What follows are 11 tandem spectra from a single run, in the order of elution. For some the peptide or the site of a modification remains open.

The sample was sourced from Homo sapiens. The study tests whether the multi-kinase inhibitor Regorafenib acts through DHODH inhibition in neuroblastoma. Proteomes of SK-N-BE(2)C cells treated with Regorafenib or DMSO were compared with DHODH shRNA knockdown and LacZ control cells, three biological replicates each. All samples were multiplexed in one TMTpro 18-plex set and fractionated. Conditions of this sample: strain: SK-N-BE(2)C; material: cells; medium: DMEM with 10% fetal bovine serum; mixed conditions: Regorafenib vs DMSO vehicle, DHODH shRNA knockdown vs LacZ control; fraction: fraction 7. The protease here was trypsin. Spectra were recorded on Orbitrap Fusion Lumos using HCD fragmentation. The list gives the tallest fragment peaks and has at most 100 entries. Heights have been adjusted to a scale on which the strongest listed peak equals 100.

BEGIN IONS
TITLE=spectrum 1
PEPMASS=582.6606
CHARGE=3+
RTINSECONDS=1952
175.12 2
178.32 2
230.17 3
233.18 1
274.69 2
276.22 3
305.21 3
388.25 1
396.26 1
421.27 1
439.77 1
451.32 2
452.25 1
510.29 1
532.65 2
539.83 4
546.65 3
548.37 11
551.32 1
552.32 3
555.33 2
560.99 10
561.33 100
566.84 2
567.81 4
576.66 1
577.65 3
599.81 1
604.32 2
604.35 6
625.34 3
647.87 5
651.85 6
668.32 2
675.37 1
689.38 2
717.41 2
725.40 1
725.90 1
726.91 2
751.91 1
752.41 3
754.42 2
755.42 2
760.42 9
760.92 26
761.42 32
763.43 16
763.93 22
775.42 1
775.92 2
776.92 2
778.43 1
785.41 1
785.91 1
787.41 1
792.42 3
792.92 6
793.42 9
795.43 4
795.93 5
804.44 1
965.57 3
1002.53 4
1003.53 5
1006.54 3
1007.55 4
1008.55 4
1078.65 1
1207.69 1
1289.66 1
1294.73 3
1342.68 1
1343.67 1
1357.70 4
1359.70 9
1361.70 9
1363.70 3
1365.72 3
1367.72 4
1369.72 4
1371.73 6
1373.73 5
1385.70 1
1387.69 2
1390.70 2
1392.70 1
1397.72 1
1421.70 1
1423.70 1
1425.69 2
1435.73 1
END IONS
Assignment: [+304.2071]-M[+15.9949]SELSSSRPK[+304.2071] - 90%
Matched intensity: 34%; Neutral mass: 1744.960 Da
Peaks accounted for: 561.33: parent-64^3, 548.37: y2, 604.35: y8^2, 647.87: y9^2, 539.83: y7^2, 1294.73: y9, 965.57: y6, 305.21: tag ion, 604.32: b3-64, 717.41: b4-64, 274.69: y2^2, 451.32: y1, 668.32: b3, 396.26: y4^2, 599.81: b8^2, 576.66: parent-18^3, 1078.65: y7, 1207.69: y8, 804.44: b5-64, 439.77: y5^2, 452.25: b1

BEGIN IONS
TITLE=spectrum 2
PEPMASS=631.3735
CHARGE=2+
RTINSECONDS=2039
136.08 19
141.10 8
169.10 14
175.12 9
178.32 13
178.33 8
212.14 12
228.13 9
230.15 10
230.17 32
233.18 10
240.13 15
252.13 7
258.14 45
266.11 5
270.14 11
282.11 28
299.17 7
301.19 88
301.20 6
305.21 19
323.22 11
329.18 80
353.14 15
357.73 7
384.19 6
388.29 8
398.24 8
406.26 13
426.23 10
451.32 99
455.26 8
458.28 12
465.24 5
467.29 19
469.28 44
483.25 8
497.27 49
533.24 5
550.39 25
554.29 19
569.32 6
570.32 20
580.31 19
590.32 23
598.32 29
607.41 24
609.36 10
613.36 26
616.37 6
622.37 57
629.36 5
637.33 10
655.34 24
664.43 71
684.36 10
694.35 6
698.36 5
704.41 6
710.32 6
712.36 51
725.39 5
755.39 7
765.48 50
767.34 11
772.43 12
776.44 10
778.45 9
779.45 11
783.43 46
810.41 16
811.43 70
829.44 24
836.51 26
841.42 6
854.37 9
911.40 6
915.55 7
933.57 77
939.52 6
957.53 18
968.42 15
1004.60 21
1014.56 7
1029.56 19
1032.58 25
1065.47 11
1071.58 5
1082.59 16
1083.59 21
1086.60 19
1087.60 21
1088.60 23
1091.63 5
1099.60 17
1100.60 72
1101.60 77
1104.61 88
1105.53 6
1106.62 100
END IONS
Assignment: [+42.0106]-QNVINTVK[+304.2071] - 60%; alternatively [+42.0106]-QNVITNVK[+304.2071] - 15%; alternatively [+42.0106]-QVNINTVK[+304.2071] - 15%
The peaks leave doubt about the order of one residue pair.
Neutral mass: 1260.732 Da
Peaks accounted for under the best match: 451.32: y1, 811.43: b7, 622.37: parent-18^2, 712.36: b6, 765.48: y4, 497.27: b4, 783.43: a7, 469.28: a4, 550.39: y2, 305.21: tag ion, 684.36: a6, 384.19: b3, 694.35: b6-18

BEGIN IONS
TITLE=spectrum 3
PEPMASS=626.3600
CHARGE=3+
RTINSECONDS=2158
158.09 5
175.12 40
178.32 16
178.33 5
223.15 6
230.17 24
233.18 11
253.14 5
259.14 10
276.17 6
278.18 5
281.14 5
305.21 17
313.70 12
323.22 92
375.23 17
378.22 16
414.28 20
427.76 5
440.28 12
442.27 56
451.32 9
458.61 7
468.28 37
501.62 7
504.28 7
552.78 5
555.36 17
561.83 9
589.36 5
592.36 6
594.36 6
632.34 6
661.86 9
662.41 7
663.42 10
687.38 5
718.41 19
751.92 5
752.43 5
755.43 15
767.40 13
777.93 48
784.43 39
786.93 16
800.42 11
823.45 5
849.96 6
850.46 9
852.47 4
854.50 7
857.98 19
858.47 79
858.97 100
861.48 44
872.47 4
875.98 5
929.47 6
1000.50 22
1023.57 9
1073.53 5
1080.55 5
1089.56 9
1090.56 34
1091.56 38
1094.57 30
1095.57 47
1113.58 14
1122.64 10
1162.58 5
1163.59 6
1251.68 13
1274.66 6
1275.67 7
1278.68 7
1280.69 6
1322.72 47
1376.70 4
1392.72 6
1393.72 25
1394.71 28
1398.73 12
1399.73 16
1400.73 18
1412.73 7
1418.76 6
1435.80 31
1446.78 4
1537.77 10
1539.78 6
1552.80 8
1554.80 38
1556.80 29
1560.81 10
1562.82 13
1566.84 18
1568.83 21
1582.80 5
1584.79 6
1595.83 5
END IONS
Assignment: [+304.2071]-HIAEAEVSK[+304.2071]ER - 70%
Neutral mass: 1876.058 Da
Peaks accounted for: 442.27: b1, 1322.72: y9, 175.12: y1, 1435.80: y10, 414.28: a1, 718.41: y10^2, 305.21: tag ion, 555.36: b2, 378.22: b4^2, 755.43: b4, 1251.68: y8, 313.70: b3^2, 1122.64: y7, 561.83: y7^2, 661.86: y9^2, 158.09: y1-17, 278.18: b2^2

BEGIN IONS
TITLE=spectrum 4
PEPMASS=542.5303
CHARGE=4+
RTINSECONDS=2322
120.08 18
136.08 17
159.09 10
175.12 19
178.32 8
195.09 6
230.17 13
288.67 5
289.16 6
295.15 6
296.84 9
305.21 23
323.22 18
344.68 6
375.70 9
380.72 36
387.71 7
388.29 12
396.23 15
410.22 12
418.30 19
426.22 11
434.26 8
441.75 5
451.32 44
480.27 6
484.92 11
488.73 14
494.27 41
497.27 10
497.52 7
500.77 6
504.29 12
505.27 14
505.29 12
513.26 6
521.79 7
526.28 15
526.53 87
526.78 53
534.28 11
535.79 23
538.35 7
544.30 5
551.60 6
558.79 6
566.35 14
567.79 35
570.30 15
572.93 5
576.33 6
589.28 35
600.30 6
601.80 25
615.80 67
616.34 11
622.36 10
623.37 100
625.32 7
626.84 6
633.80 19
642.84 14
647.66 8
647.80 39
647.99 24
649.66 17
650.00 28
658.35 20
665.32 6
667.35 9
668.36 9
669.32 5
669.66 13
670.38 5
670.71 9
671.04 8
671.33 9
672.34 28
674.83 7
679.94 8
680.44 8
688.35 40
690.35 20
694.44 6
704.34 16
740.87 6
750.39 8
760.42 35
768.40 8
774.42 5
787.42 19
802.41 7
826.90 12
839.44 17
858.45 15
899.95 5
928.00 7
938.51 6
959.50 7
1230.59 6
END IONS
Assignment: [+304.2071]-RDGWPAM[+15.9949]C[+57.0215]IHGDK[+304.2071] - 99%
Matched intensity: 38%; Neutral mass: 2166.092 Da
Peaks accounted for: 623.37: y3, 526.53: parent-64^4, 526.78: parent-64^4 iso1, 451.32: y1, 494.27: b6^2, 647.80: b8^2, 380.72: y4^2, 567.79: b7^2, 760.42: y4, 305.21: tag ion, 704.34: b9^2, 566.35: y2, 642.84: y9-64^2, 410.22: b4^2, 616.34: b3-17, 159.09: imm W, 802.41: b4-17, 674.83: y9^2, 1230.59: b8-64, 288.67: b2^2, 572.93: b12^3

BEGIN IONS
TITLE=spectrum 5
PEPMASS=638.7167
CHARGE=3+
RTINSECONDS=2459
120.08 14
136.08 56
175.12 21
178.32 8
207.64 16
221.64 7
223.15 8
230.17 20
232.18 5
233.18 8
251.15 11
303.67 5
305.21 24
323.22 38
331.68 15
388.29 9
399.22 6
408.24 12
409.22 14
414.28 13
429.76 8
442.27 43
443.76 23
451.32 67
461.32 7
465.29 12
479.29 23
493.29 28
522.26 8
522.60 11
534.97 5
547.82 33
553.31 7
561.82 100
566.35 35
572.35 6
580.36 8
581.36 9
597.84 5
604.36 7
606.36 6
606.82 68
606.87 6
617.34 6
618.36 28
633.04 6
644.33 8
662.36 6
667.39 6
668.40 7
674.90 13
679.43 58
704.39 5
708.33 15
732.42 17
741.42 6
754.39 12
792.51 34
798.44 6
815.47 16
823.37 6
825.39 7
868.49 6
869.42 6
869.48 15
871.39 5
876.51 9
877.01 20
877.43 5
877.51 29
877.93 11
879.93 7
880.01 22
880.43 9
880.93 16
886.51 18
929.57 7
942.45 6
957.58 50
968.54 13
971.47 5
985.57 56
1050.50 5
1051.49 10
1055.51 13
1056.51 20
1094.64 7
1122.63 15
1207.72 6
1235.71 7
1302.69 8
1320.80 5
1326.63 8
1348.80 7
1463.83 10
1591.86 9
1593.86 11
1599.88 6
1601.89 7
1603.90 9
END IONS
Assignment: [+304.2071]-RQPEAVHLLDK[+304.2071] - 99%
Matched intensity: 47%; Neutral mass: 1913.128 Da
Peaks accounted for: 561.82: b7^2, 451.32: y1, 679.43: y3, 985.57: b6, 957.58: parent^2, 566.35: y2, 792.51: y4, 493.29: b6^2, 618.36: b8^2, 305.21: tag ion, 443.76: b5^2, 886.51: b5, 732.42: b10^2, 815.47: b4, 1122.63: b7, 869.48: b5-17, 674.90: b9^2, 968.54: b6-17, 408.24: b4^2, 465.29: y5^2, 251.15: internal HL, 1463.83: b10, 223.15: internal HL-28, 461.32: b1, 929.57: y5, 1094.64: a7, 1235.71: b8, 553.31: b7-17^2, 1348.80: b9, 868.49: b5-18, 633.04: parent-17^3, 798.44: b4-17, 606.36: y8-17^2, 572.35: b2-17, 1207.72: a8, 1320.80: a9
Apparently also in the isolation window: [+304.2071]-ERPSSAIYPSDSFR, 3+, precursor 639.33. Ions: 175.12: y1, 409.22: y3, 708.33: y6, 871.39: y7, 1326.63: y12

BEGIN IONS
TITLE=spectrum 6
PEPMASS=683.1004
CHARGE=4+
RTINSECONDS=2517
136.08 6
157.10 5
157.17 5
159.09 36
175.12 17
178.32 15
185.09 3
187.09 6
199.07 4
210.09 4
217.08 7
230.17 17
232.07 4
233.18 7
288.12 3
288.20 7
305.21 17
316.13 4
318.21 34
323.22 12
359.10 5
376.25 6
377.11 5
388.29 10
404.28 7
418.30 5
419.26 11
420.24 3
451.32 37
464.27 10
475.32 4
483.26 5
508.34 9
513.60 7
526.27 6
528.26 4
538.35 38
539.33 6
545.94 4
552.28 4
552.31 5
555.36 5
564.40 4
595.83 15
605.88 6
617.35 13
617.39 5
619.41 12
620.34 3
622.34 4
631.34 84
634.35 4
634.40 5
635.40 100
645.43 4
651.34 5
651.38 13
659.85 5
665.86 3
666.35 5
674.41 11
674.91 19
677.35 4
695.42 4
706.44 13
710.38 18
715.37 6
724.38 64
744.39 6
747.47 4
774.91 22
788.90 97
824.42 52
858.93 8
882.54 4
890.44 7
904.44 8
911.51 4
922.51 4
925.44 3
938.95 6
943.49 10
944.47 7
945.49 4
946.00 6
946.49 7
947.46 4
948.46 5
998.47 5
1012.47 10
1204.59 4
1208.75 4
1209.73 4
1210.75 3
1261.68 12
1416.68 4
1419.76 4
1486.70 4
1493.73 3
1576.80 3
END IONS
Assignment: [+304.2071]-AGVRPSSSGSAWEAC[+57.0215]SEAPSK[+304.2071] - 99%
Matched intensity: 59%; Neutral mass: 2728.372 Da
Peaks accounted for: 635.40: y3, 788.90: b13^2, 631.34: b11^2, 724.38: b12^2, 824.42: b14^2, 538.35: y2, 451.32: y1, 159.09: imm W, 318.21: y3^2, 305.21: tag ion, 595.83: b10^2, 706.44: y4, 1261.68: b11, 1012.47: b17^2, 904.44: b15^2, 217.08: internal SE, 938.95: b16-18^2, 376.25: b1, 157.10: internal GV, 359.10: internal C[+57.0215]SE-18, 377.11: internal C[+57.0215]SE, 552.31: b9^2, 617.39: y3-18, 922.51: y6, 232.07: internal AC[+57.0215], 316.13: internal WE, 199.07: internal SE-18, 622.34: b11-18^2, 288.12: internal SEA, 1576.80: b13, 185.09: internal PS

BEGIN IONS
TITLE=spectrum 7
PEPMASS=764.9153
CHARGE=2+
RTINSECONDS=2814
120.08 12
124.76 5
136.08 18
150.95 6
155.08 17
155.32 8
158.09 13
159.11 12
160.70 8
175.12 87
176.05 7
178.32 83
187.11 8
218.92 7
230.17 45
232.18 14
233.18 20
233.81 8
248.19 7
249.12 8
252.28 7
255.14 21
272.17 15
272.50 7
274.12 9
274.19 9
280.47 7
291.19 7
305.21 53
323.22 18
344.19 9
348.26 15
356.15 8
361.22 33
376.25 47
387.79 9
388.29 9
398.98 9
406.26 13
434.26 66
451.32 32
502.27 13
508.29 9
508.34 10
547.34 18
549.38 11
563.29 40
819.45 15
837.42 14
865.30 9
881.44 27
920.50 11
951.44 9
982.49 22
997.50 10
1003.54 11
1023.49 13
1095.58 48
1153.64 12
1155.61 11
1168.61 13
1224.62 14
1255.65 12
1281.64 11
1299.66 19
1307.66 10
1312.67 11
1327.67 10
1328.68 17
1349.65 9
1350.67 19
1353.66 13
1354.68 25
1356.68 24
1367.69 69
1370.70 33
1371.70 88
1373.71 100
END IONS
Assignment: [+304.2071]-ELTGGGTTFSVR - 99%
Matched intensity: 30%; Neutral mass: 1527.816 Da
Peaks accounted for: 175.12: y1, 434.26: b1, 305.21: tag ion, 1095.58: y11, 361.22: y3, 881.44: y9, 982.49: y10, 547.34: b2, 819.45: b6, 158.09: y1-17, 1168.61: b9, 406.26: a1, 120.08: imm F, 1255.65: b10, 920.50: b7, 1003.54: b8-18, 344.19: y3-17, 274.19: y2, 508.29: y4

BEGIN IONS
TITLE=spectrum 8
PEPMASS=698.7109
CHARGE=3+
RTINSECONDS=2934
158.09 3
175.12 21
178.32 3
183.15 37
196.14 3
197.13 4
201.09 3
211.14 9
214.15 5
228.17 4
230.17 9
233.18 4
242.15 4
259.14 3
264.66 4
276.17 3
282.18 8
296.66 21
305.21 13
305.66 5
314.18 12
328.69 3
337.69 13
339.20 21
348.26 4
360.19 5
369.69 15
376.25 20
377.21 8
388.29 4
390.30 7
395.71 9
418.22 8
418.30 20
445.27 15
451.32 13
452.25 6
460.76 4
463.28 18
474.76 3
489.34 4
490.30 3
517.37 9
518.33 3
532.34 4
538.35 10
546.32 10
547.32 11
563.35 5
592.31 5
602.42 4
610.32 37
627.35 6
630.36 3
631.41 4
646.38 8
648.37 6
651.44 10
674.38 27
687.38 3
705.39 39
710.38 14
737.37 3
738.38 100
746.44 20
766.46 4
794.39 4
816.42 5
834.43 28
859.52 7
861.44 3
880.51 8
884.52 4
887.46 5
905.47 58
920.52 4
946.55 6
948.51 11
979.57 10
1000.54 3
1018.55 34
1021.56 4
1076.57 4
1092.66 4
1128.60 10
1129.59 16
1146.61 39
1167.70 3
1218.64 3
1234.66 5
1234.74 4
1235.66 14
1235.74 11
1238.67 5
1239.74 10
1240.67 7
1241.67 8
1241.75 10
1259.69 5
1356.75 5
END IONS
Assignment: [+304.2071]-ASM[+15.9949]QPIQIAEGTGITTR - 99%
Matched intensity: 64%; Neutral mass: 2093.111 Da
Peaks accounted for: 738.38: b4, 905.47: y9, 1146.61: y11, 705.39: y7, 183.15: internal PI-28, 610.32: b3, 1018.55: y10, 834.43: y8, 674.38: b4-64, 339.20: internal QPI, 175.12: y1, 376.25: b1, 463.28: b2, 1129.59: y11-17, 445.27: b2-18, 710.38: a4, 305.21: tag ion, 948.51: b6, 547.32: y5, 546.32: b3-64, 1128.60: y11-18, 211.14: internal PI, 1241.67: y12-18, 377.21: y3, 648.37: y6, 1356.75: y13, 1259.69: y12, 360.19: y3-17, 816.42: y15^2, 887.46: y9-18, 214.15: internal IQ-28, 592.31: b3-18, 1076.57: b7, 242.15: internal IQ, 884.52: b6-64, 920.52: a6, 348.26: a1, 630.36: y12^2, 687.38: y7-18, 1000.54: y10-18, 276.17: y2, 158.09: y1-17, 490.30: y4, 259.14: y2-17, 201.09: internal AE

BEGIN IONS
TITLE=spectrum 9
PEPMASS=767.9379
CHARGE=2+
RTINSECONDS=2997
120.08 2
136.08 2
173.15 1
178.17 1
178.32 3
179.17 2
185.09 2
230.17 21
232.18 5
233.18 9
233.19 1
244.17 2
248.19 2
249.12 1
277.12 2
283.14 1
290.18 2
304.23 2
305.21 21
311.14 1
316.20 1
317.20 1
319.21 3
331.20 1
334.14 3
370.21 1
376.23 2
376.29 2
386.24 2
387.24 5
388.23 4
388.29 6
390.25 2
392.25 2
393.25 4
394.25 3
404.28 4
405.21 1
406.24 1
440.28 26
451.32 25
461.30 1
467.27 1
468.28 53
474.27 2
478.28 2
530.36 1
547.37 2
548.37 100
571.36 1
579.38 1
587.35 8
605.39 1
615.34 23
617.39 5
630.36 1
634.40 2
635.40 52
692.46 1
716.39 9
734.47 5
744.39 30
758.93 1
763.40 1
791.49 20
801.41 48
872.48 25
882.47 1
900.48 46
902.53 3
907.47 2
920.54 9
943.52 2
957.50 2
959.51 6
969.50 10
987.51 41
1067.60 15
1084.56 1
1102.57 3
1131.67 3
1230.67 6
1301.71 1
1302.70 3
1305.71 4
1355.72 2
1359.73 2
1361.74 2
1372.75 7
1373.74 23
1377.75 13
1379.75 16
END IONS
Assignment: [+304.2071]-YFEGVSPK[+304.2071] - 99%
Matched intensity: 74%; Neutral mass: 1533.861 Da
Peaks accounted for: 548.37: y2, 468.28: b1, 635.40: y3, 801.41: b4, 900.48: b5, 987.51: b6, 744.39: b3, 440.28: a1, 451.32: y1, 872.48: a5, 615.34: b2, 305.21: tag ion, 791.49: y5, 1067.60: y7, 969.50: b6-18, 920.54: y6, 716.39: a3, 587.35: a2, 959.51: a6, 734.47: y4, 617.39: y3-18, 334.14: internal FEG, 902.53: y6-18, 277.12: internal FE, 185.09: internal SP, 120.08: imm F, 136.08: imm Y, 882.47: b5-18, 758.93: parent-18^2, 530.36: y2-18, 249.12: internal FE-28, 1084.56: b7

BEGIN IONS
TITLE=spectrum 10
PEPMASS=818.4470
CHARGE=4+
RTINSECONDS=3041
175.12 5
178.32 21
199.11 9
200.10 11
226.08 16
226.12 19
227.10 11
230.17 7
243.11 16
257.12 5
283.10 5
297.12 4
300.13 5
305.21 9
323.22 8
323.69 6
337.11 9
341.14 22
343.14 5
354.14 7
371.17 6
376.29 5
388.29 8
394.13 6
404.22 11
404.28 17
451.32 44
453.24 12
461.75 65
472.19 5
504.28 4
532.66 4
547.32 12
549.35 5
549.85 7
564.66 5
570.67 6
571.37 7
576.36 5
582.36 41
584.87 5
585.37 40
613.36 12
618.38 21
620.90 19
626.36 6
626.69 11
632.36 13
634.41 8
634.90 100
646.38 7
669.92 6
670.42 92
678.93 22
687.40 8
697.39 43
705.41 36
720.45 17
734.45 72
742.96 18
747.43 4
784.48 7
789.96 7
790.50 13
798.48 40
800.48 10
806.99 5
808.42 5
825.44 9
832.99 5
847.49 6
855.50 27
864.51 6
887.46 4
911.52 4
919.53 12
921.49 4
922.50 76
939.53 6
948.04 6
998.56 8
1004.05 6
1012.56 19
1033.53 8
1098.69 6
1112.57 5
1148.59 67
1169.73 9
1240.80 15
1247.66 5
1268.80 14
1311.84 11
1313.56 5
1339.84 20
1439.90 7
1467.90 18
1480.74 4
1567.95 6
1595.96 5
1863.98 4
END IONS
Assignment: [+304.2071]-VLRPQVTAVAQQNQGEVPEPQDMK[+304.2071] - 99%
Matched intensity: 70%; Neutral mass: 3269.759 Da
Peaks accounted for: 634.90: b9^2, 670.42: b10^2, 922.50: y5, 734.45: b11^2, 1148.59: y7, 461.75: y5^2, 451.32: y1, 697.39: y3, 582.36: y2, 585.37: b8^2, 798.48: b12^2, 855.50: b13^2, 341.14: internal PQD, 1339.84: b10, 1012.56: b16^2, 226.12: internal PQ, 1467.90: b11, 404.28: b1, 243.11: internal QN, 1240.80: a9, 1268.80: b9, 453.24: y5-17^2, 919.53: b14^2, 1311.84: a10, 404.22: y4-18^2, 200.10: internal AQ, 227.10: internal PE, 825.44: y4, 199.11: internal PE-28, 1169.73: b8, 305.21: tag ion, 1033.53: y6-18, 549.85: b7^2, 789.96: b12-17^2, 1439.90: a11, 1004.05: b16-17^2, 948.04: b15^2, 939.53: b15-17^2, 1567.95: a12, 371.17: internal QQN, 1098.69: b7, 808.42: y4-17, 576.36: b8-18^2, 257.12: internal QQ, 1595.96: b12, 472.19: internal PQDM, 376.29: a1, 300.13: internal NQG, 1247.66: y8

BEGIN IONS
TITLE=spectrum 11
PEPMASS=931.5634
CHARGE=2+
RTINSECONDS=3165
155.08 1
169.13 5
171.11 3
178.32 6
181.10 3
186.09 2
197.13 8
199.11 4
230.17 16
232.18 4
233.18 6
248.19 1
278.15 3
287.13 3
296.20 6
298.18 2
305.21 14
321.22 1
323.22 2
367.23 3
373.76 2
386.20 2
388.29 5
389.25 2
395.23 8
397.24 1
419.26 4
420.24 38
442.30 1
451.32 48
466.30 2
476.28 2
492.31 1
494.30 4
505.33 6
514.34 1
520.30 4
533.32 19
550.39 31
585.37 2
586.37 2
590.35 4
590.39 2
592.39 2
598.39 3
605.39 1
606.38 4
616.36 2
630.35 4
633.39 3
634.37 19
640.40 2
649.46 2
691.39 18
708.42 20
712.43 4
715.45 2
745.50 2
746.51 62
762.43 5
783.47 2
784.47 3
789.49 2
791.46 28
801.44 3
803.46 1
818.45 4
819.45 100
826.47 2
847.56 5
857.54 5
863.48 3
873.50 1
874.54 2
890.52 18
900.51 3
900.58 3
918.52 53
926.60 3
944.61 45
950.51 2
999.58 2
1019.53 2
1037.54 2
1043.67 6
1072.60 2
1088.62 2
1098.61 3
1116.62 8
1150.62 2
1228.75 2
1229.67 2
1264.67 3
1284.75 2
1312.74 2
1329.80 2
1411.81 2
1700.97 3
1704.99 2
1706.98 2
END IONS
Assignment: [+304.2071]-DLTGQVPTPVVK[+304.2071] - 99%
Matched intensity: 77%; Neutral mass: 1861.112 Da
Peaks accounted for: 819.45: b5, 746.51: y4, 918.52: b6, 451.32: y1, 944.61: y6, 420.24: b1, 550.39: y2, 791.46: a5, 634.37: b3, 533.32: b2, 890.52: a6, 691.39: b4, 305.21: tag ion, 1116.62: b8, 197.13: internal VP, 395.23: internal VPTP, 505.33: a2, 1043.67: y7, 296.20: internal PVV, 847.56: y5, 169.13: internal VP-28, 606.38: a3, 494.30: internal PTPVV, 199.11: internal PT, 801.44: b5-18, 287.13: internal TGQ, 1098.61: b8-18, 900.51: b6-18, 181.10: internal PT-18, 926.60: y6-18, 171.11: internal PT-28, 616.36: b3-18, 298.18: internal VPT, 1228.75: y9, 386.20: internal TGQV, 1312.74: b10, 649.46: y3, 586.37: y8^2, 1329.80: y10, 1088.62: a8, 186.09: internal GQ, 1411.81: b11, 1284.75: a10, 397.24: internal TPVV